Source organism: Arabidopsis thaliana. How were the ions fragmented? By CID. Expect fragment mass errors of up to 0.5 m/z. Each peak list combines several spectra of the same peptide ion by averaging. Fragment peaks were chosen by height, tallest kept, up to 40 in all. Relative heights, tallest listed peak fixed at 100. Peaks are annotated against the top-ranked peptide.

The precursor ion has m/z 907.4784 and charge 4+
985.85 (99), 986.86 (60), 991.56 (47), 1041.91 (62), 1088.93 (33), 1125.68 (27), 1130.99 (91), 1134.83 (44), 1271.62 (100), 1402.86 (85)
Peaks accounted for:
* 1041.91 = y27^3+
* 1271.62 = b23^2+
Plausible peptides:
#1 (itraq8)-LSHVGPGVLSMANAGPNTN(deam)GSQFFIC(cam)TIK(itraq8) (weak)
#2 (itraq8)-LSHVGPGVLSMANAGPN(deam)TNGSQFFIC(cam)TIK(itraq8) (very weak)
#3 (itraq8)-LSHVGPGVLSMAN(deam)AGPNTNGSQFFIC(cam)TIK(itraq8) (very weak)
#4 (itraq8)-LSHVGPGVLSMANAGPNTNGSQ(deam)FFIC(cam)TIK(itraq8) (very weak)
The peaks do not settle the modification site.